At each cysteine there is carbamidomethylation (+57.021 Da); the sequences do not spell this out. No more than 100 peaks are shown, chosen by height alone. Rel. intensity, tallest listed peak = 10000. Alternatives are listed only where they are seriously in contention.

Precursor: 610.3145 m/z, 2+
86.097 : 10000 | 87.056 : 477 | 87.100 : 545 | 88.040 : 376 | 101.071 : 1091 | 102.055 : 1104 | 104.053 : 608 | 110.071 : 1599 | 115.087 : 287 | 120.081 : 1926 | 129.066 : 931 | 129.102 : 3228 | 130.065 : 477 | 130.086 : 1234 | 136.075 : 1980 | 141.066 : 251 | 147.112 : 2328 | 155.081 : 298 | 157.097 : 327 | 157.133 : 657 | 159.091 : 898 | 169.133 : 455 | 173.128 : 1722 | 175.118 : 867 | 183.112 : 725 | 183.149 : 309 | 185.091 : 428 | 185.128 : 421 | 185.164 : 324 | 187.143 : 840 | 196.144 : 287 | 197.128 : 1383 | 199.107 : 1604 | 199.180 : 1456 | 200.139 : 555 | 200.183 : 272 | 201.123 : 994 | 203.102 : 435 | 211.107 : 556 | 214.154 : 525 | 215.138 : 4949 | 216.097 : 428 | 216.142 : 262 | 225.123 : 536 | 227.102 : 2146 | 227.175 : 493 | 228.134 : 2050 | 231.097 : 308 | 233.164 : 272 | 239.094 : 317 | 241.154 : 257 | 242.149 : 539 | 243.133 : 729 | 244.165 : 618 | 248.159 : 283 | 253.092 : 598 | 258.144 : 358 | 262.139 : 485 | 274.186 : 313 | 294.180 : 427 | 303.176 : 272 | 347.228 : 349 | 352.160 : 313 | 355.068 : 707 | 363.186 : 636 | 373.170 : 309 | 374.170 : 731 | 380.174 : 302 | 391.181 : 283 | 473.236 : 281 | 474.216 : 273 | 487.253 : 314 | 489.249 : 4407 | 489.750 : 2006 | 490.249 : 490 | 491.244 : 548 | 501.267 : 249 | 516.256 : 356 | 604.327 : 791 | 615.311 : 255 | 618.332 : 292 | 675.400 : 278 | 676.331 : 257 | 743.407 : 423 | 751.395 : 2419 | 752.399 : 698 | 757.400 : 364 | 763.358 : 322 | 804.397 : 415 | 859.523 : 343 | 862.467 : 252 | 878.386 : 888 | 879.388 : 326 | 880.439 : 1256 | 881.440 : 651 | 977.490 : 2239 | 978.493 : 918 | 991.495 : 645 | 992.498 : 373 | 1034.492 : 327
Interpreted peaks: imm. L/I (86.097) | a2 (215.138) | y8^2 (489.249) | y1-H2O (129.102) | y6 (751.395) | y1 (147.112) | y8 (977.490) | int(PE) (227.102) | y8^2 M+1 (489.750) | imm. F (120.081) | int(PE-CO) (199.107) | y7 (880.439) | y1-NH3 (130.086) | a1 (102.055) | imm. Q (101.071) | y8 M+1 (978.493) | y5 (604.327) | int(PEF) (374.170) | b2 (243.133) | y6 M+1 (752.399) | y7 M+1 (881.440) | y3 (363.186) | y4 (491.244) | imm. L/I M+1 (87.100) | int(LQ) (242.149) | b2-H2O (225.123) | int(LQ-CO) (214.154) | y8^2 M+2 (490.249) | int(QS) (216.097) | y2-H2O (258.144) | int(IPEF) (487.253) | y4-H2O (473.236) | y4-NH3 (474.216) | a2 M+1 (216.142) | int(PEFLQ) (615.311)
Peptide call: EIPEFLQSEK [high]
PTMs: none | Formula: C55H86N12O19 | Monoisotopic mass: 1218.6132 Da | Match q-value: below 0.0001 | Protein: Nuclear GTPase SLIP-GC-like (LOC115575308, A0A671XZ07) | Residues: 280-289 | Measured neutral mass: 1218.614 Da

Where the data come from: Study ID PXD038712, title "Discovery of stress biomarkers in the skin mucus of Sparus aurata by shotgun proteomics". Source organism: Sparus aurata. Conditions of this sample: material: skin mucus; treatment: hypoxia. The digest was prepared with trypsin. Instrument for these spectra: Q Exactive.